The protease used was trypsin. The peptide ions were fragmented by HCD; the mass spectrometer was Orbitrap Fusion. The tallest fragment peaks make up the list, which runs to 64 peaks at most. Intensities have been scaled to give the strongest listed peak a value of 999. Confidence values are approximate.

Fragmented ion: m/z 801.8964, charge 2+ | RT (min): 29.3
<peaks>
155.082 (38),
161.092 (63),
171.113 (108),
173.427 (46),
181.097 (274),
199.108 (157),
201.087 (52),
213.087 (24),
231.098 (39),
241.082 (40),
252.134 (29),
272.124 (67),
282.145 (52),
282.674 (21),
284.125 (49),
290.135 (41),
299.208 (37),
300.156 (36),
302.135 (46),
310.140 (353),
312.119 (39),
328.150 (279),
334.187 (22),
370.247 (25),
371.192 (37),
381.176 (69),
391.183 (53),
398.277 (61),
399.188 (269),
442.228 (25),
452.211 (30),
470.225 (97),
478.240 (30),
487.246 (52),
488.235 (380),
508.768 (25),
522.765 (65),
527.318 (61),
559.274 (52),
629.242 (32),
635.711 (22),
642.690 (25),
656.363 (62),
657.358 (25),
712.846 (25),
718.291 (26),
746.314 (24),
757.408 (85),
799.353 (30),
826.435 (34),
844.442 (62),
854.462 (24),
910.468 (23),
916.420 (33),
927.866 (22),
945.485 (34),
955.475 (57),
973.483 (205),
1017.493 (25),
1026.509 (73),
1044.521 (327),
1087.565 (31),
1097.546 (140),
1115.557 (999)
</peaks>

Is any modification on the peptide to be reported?
The answer is no.

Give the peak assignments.
y(2) 161.092, y(3) 290.135, y(4) 391.183, y(5) 488.235, y(6) 559.274, b(3) 299.208, b(4) 398.277, b(5) 527.318, b(6) 656.363, b(7) 757.408, b(8) 844.442, b(9) 973.483, b(9)^2 487.246, b(10) 1044.521, b(10)^2 522.765, b(11) 1115.557, y(3)-H2O 272.124, y(5)-H2O 470.225, b(8)-H2O 826.435, b(9)-H2O 955.475, b(9)-H2O^2 478.240, b(10)-H2O 1026.509, b(11)-H2O 1097.546, b(14)-H2O^2 712.846, a(9) 945.485, a(11) 1087.565, internal-AV 171.113, internal-PT-H2O 181.097, internal-PT 199.108, internal-EA 201.087, internal-ET-H2O 213.087, internal-ET 231.098, internal-TEA-H2O 284.125, internal-TEA 302.135, internal-PTE-H2O 310.140, internal-PTE 328.150, internal-APTE 399.188

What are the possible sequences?
  KAVVEETSEAAPTEAA | 0.99